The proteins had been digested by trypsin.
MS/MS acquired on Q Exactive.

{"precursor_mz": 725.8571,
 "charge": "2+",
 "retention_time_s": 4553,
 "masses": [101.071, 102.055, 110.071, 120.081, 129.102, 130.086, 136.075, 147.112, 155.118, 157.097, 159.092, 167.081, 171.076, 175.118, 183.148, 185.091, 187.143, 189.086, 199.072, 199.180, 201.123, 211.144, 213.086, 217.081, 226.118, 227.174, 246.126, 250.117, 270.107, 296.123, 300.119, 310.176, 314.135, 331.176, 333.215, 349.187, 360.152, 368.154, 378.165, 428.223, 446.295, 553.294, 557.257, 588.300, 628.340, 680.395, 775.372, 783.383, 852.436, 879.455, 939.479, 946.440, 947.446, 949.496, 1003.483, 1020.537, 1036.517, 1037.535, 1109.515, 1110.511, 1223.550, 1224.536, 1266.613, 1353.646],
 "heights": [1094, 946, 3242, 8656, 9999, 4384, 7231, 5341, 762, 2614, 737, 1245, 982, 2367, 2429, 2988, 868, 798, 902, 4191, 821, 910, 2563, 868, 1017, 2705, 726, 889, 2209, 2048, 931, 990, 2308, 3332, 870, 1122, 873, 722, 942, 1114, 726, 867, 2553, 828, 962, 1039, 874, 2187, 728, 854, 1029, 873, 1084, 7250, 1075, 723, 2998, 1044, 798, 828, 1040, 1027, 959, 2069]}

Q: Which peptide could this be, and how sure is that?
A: PSETSPGDFSISVK
Assignment confidence: 99%

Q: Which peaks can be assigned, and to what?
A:
102.055: immonium E
120.081: immonium F
129.102: y1-H2O
130.086: y1-NH3
147.112: y1
157.097: a2
167.081: b2-H2O
185.091: b2
270.107: int(PGD)
296.123: b3-H2O
314.135: b3
333.215: y3
446.295: y4
680.395: y6
852.436: y8
949.496: y9
1036.517: y10
1266.613: y12
1353.646: y13

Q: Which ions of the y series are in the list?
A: y1, y3, y4, y6, y8, y9, y10, y12 and y13.